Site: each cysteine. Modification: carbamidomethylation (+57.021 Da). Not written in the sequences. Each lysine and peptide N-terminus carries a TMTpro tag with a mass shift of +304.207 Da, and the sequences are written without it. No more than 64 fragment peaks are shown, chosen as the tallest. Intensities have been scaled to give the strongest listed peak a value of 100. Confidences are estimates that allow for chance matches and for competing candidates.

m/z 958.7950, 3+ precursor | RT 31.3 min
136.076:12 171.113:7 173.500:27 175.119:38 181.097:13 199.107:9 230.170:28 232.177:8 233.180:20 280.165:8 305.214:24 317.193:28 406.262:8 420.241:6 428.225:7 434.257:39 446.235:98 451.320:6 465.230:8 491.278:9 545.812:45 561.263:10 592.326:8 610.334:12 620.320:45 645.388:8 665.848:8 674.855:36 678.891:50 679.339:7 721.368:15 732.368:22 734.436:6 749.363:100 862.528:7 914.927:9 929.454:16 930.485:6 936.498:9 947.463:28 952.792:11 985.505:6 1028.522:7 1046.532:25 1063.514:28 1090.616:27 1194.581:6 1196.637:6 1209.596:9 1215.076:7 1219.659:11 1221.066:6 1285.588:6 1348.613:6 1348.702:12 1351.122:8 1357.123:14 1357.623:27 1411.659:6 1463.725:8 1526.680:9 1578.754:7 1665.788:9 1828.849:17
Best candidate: EGEEPTVYSDDEEPKDEAAR, confident
Theoretical neutral mass: 2873.3700 Da | Error: -2.4 ppm | Species: Rattus norvegicus | Residues whose order the peaks leave open: P5-T6, P14-K15
Fragment matches: imm(Y) at 136.076, int. PT-CO at 171.113, y1 at 175.119, int. PT-H2O at 181.097, int. PT at 199.107, intact tag at 305.214, y3 at 317.193, a1 at 406.262, y4-H2O at 428.225, b1 at 434.257, y4 at 446.235, b2 at 491.278, y7(2+) at 545.812, y5 at 561.263, a3 at 592.326, y8(2+) at 610.334, b3 at 620.320, int. PKD at 645.388, y9-H2O(2+) at 665.848, y9(2+) at 674.855, a4 at 721.368, y10(2+) at 732.368, b4 at 749.363, y13(2+) at 914.927, b6-H2O at 929.454, b6 at 947.463, prec-H2O(3+) at 952.792, b7-H2O at 1028.522, b7 at 1046.532, y16(2+) at 1063.514, y7 at 1090.616, b8 at 1209.596, b16(2+) at 1215.076, y8 at 1219.659, y19(2+) at 1221.066, y9 at 1348.702, b10 at 1411.659, y10 at 1463.725, b11 at 1526.680, y11 at 1578.754, y12 at 1665.788, y13 at 1828.849

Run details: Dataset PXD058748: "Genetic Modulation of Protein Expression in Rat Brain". organism=Rattus norvegicus. Conditions of this sample: material: whole brain. The digestion used trypsin. Fragmentation was carried out by HCD, with Orbitrap Fusion as the instrument.